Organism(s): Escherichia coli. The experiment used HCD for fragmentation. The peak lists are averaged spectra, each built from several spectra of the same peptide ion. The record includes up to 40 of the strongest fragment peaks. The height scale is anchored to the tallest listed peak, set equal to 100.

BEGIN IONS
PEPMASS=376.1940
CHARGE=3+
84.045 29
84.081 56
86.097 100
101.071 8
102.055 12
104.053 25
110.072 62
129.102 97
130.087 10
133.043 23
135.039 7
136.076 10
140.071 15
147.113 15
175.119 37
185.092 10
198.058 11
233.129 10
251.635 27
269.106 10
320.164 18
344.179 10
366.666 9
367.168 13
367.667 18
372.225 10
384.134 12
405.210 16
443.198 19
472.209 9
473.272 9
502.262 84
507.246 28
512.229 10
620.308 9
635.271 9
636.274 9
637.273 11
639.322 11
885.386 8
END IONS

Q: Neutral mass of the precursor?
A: The expression (m/z − 1.00728) × 3 evaluates to 1125.560 Da.

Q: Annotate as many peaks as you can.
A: 84.045 (imm E-H2O) | 84.081 (imm K-NH3) | 86.097 (imm L/I) | 102.055 (imm E) | 104.053 (imm M) | 110.072 (imm H) | 175.119 (y1) | 251.635 (y4++) | 269.106 (MH internal) | 320.164 (y5++) | 384.134 (DMH internal) | 405.210 (y3) | 443.198 (y7++) | 502.262 (y4) | 507.246 (y8++) | 512.229 (KDMH internal) | 639.322 (y5) | 885.386 (y7)

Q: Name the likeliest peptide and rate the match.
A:
  LKDMHPTER (confident, 99%)

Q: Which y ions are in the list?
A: y1, y3, y4, y5, y7 and y8.